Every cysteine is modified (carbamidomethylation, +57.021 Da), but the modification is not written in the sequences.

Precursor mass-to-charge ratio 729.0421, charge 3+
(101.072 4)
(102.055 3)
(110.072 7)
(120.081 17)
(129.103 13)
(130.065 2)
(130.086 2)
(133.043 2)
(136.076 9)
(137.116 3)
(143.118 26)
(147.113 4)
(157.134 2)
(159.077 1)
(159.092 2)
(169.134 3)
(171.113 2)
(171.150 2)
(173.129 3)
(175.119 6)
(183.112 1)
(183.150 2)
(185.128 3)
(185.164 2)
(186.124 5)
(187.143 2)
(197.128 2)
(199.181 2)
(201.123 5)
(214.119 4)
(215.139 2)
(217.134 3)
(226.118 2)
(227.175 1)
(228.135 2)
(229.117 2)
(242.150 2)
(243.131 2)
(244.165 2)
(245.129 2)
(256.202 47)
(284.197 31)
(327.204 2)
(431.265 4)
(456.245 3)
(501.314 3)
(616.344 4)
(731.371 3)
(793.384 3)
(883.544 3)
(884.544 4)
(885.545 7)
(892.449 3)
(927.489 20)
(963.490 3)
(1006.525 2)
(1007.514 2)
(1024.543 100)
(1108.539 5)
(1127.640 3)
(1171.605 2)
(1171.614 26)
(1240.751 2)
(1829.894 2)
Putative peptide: TR(+10)LQQELDDIAVDLDHQR(+10) (confidence 55%); else something unlisted (confidence 45%)
Neutral mass: 2184.104 Da
What each peak is: 110.072: imm H; 101.072: imm Q; 102.055: imm E; 185.128: y(1); 793.384: y(6); 892.449: y(7); 963.490: y(8)

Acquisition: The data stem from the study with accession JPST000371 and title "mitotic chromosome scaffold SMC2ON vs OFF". This sample is of Gallus gallus origin. Mitotic chromosome scaffolds isolated from SILAC-labelled cells with SMC2 on or off, mixed, digested and analysed by LC-MS/MS with HCD on an LTQ Orbitrap Velos. Recorded for this sample: material: mitotic chromosome scaffold; silac mix: SMC2 on versus SMC2 off. The proteins were cleaved with trypsin. The spectra were recorded on LTQ Orbitrap Velos.